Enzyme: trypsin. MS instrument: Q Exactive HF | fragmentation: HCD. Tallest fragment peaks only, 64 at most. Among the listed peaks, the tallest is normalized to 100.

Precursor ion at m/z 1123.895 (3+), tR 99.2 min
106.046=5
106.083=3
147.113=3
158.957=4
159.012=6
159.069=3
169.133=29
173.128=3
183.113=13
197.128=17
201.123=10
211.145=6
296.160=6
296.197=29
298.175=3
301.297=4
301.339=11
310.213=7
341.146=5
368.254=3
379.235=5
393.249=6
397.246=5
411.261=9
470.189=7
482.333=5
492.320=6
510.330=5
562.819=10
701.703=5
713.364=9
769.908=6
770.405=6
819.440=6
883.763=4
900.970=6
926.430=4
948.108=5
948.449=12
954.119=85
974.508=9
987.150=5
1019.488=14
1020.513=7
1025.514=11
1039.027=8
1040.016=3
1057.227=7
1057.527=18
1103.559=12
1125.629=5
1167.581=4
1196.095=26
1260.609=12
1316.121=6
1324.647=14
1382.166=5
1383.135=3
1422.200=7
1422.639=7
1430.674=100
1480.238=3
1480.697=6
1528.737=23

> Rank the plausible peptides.
VTLPVPDQEGQEEFYVLGEDARAQPQNLAR
Reliability: near certain
Close rivals: none

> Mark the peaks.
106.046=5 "?"
106.083=3 "?"
147.113=3 "?"
158.957=4 "?"
159.012=6 "?"
159.069=3 "?"
169.133=29 "PV-CO internal"
173.128=3 "a2"
183.113=13 "b2-H2O"
197.128=17 "PV internal"
201.123=10 "b2"
211.145=6 "LP internal"
296.160=6 "?"
296.197=29 "b3-H2O"
298.175=3 "?"
301.297=4 "?"
301.339=11 "?"
310.213=7 "LPV internal"
341.146=5 "PDQ internal"
368.254=3 "?"
379.235=5 "?"
393.249=6 "b4-H2O"
397.246=5 "?"
411.261=9 "b4"
470.189=7 "PDQE internal"
482.333=5 "a5"
492.320=6 "b5-H2O"
510.330=5 "b5"
562.819=10 "y10(2+)"
701.703=5 "?"
713.364=9 "y13(2+)"
769.908=6 "y14(2+)"
770.405=6 "y14(2+) 13C"
819.440=6 "y15(2+)"
883.763=4 "?"
900.970=6 "y16(2+)"
926.430=4 "?"
948.108=5 "?"
948.449=12 "?"
954.119=85 "?"
974.508=9 "y17(2+)"
987.150=5 "?"
1019.488=14 "?"
1020.513=7 "?"
1025.514=11 "?"
1039.027=8 "y18(2+)"
1040.016=3 "?"
1057.227=7 "?"
1057.527=18 "?"
1103.559=12 "y19(2+)"
1125.629=5 "?"
1167.581=4 "y20(2+)"
1196.095=26 "y21(2+)"
1260.609=12 "y22(2+)"
1316.121=6 "y23-NH3(2+)"
1324.647=14 "y23(2+)"
1382.166=5 "y24(2+)"
1383.135=3 "?"
1422.200=7 "?"
1422.639=7 "?"
1430.674=100 "y25(2+)"
1480.238=3 "?"
1480.697=6 "?"
1528.737=23 "y27(2+)"

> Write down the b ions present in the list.
b2, b4 and b5.

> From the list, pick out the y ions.
y10, y13, y14, y15, y16, y17, y18, y19, y20, y21, y22, y23, y24, y25 and y27.